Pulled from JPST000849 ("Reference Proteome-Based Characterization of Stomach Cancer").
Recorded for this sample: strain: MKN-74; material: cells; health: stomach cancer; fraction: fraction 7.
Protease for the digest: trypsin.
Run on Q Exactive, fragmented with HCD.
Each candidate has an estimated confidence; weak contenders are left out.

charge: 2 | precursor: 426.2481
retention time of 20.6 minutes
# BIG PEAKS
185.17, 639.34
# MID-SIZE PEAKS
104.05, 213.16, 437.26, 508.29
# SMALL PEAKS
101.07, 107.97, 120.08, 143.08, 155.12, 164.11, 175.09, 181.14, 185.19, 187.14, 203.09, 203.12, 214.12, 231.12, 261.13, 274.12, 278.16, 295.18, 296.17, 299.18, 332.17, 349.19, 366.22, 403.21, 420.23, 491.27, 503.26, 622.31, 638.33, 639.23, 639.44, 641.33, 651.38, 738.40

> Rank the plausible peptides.
LVMAAANR(+6) (almost certain)

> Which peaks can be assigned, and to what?
181.14 y1, 295.18 y2, 366.22 y3, 437.26 y4, 508.29 y5, 639.34 y6, 738.40 y7, 213.16 b2, 164.11 y1-NH3, 278.16 y2-NH3, 349.19 y3-NH3, 420.23 y4-NH3, 491.27 y5-NH3, 622.31 y6-NH3, 185.17 a2, 143.08 internal AA, 175.09 internal MA-CO, 203.09 internal MA, 203.12 internal VM-CO, 214.12 internal AAA, 231.12 internal VM, 274.12 internal MAA, 104.05 immonium M

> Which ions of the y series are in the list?
y1, y2, y3, y4, y5, y6 and y7.